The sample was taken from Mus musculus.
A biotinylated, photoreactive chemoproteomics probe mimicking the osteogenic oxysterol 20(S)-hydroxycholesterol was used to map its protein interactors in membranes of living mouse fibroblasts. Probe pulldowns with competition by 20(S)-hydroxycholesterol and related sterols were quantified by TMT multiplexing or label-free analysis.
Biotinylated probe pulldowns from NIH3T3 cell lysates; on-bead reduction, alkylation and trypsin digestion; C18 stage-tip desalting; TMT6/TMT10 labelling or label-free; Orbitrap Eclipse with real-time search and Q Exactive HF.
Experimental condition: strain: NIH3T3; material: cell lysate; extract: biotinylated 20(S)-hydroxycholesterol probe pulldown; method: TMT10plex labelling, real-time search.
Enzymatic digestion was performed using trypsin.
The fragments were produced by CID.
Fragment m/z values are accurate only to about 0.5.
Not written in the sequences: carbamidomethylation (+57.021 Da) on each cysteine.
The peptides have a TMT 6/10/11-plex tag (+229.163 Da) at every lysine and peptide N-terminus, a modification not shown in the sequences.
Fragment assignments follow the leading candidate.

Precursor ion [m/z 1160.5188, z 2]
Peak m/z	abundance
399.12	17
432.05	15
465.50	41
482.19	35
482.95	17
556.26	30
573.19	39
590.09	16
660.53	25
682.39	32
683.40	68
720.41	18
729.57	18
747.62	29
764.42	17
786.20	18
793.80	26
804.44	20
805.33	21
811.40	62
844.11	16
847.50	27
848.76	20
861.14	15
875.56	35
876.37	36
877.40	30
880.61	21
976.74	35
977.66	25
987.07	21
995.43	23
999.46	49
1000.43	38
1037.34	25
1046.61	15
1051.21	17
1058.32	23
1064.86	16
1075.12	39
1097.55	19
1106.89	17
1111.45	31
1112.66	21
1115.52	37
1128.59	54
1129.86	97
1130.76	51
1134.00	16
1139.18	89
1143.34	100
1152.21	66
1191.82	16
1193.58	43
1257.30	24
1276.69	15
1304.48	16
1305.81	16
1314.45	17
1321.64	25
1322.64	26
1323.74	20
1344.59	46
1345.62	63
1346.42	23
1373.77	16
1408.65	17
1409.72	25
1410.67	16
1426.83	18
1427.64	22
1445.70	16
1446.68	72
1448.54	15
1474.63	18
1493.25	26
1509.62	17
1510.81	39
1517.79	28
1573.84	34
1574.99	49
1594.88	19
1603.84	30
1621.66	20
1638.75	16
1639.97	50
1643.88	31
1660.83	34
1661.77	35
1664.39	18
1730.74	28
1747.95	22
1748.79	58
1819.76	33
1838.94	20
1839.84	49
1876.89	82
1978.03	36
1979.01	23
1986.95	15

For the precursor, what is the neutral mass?
2319.023 Da; that is (m/z − 1.00728) times 2.

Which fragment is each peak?
| m/z | ion |
|---|---|
| 482.19 | y3 +FCR |
| 682.39 | y5 +AE |
| 811.40 | y6 +E |
| 999.46 | y8 +ST |
| 1128.59 | y9 +E |
| 1344.59 | y11 +SE |
| 1445.70 | y12 +T |
| 1573.84 | y14 +GA |
| 1660.83 | y15 +S |
| 660.53 | b5 |
| 804.44 | b7 +SG |
| 875.56 | b8 +A |
| 1321.64 | b12 |
| 1408.65 | b13 +S |
| 1509.62 | b14 +T |
| 1638.75 | b15 +E |
| 1838.94 | b17 +AE |
| 1427.64 | y12-H2O |
| 1730.74 | y16-NH3 |
| 1046.61 | b10-NH3 |
| 1621.66 | b15-NH3 |
| 847.50 | a8 |
| 1000.43 | y8 isotope |
| 1661.77 | y15 isotope |

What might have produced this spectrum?
- NTGASSGATSEESTEAEFCR: 0.99

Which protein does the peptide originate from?
Stromal interaction molecule 1 (Stim1, P70302), residues 31 to 50.

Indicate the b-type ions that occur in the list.
b5, b7, b8, b12, b13, b14, b15 and b17.

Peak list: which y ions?
y3, y5, y6, y8, y9, y11, y12, y14 and y15.